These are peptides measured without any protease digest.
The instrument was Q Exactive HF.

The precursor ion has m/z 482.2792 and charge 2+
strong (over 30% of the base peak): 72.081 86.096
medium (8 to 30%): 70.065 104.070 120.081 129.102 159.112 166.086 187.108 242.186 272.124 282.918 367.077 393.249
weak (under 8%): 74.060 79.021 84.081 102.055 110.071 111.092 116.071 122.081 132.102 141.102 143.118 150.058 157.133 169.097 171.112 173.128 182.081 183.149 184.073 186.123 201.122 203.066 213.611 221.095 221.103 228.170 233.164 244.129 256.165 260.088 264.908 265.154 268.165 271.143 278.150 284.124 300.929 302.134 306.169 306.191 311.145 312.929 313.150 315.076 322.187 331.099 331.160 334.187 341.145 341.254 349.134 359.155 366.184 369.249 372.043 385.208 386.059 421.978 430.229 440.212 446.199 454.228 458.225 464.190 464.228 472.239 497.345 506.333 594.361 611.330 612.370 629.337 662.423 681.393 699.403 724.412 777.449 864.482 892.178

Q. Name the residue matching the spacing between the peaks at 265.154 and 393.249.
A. The gap is 128.095, which matches lysine (K), residue mass 128.095.

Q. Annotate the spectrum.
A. 166.086 [y1], 265.154 [y2], 393.249 [y3], 506.333 [y4], 662.423 [y6], 777.449 [y7], 864.482 [y8], 187.108 [b2], 302.134 [b3], 359.155 [b4], 458.225 [b5], 699.403 [b7], 169.097 [b2-18], 284.124 [b3-18], 341.145 [b4-18], 440.212 [b5-18], 681.393 [b7-18], 159.112 [a2], 331.160 [a4], 430.229 [a5], 203.066 [internal SD], 228.170 [internal KV], 242.186 [internal IK], 260.088 [internal SDG], 272.124 [internal DGV], 341.254 [internal VIK], 385.208 [internal DGVI], 72.081 [immonium V], 84.081 [immonium K-17], 86.096 [immonium L/I], 120.081 [immonium F]

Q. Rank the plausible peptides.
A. VSDGVIKVF (0.99)

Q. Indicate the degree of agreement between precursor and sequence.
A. The theoretical m/z is 482.2791, which gives an error of +0.2 ppm.